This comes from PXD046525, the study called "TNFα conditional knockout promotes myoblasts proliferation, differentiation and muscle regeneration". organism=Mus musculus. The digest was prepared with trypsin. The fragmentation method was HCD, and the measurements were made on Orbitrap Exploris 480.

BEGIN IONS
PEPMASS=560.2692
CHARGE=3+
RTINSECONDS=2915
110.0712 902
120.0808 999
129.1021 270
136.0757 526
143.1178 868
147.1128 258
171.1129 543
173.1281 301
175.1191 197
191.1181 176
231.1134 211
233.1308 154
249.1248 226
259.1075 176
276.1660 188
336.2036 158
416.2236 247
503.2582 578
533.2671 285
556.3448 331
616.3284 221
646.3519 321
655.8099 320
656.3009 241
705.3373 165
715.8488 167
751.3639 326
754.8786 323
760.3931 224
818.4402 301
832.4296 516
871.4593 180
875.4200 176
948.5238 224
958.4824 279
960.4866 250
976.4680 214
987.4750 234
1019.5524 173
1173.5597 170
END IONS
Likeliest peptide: EFDPTITDGSLSGPSR (confidence 90%)
Modified residues: none | Chemical formula: C71H111N19O28 | Calculated mass: 1677.7846 Da | Precursor error: +0.7 ppm | Cleavages seen: 6 of 15 | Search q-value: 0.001 | Protein's organism: Mus musculus | Neutral mass: 1677.786 Da | Order taken from the database: E1-I6, G9-L11, G13-S15
Labelled peaks: 120.08 -> imm F; 175.12 -> y1; 249.12 -> a2; 259.11 -> b2-H2O; 416.22 -> y4; 503.26 -> y5; 760.39 -> y8; 875.42 -> y9; 976.47 -> y10